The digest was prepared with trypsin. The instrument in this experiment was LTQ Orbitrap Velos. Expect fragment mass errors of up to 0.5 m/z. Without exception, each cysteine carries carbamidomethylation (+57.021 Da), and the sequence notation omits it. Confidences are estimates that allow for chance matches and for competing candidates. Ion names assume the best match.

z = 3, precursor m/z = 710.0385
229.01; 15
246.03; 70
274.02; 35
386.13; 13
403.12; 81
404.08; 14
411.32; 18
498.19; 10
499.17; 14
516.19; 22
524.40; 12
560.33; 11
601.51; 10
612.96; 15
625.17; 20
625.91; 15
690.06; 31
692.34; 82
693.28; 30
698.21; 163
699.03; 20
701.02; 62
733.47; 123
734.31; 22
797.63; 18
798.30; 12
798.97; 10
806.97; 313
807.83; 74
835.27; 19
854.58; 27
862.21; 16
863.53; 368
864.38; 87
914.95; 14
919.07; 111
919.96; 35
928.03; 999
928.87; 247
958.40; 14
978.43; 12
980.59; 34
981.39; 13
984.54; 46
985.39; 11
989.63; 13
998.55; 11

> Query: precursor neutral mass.
Result 2127.094 Da; calc: (m/z − 1.00728) × 3.

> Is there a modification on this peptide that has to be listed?
Yes, specifically a SILAC label on K12, a SILAC label on K16 and a SILAC label on K17.

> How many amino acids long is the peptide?
17 residues in total.

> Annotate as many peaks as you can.
a2 at 246.03, b2 at 274.02, b3 at 403.12, b3 isotope at 404.08, b4 at 516.19, y10²⁺ at 625.17, y11²⁺ at 690.06, y12²⁺ at 733.47, y13²⁺ at 806.97, y14-H2O²⁺ at 854.58, y14²⁺ at 863.53, y15-H2O²⁺ at 919.07, y15²⁺ at 928.03, b16-H2O²⁺ at 980.59, y16²⁺ at 984.54

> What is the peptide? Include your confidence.
CLELFSELAEDK[Label:2H(4)]ENYK[Label:2H(4)]K[Label:2H(4)] (confidence 99%)

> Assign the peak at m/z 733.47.
Ion y12²⁺ is the peak at m/z 733.47: the last 12 residues (SELAEDKENYKK), charge 2+.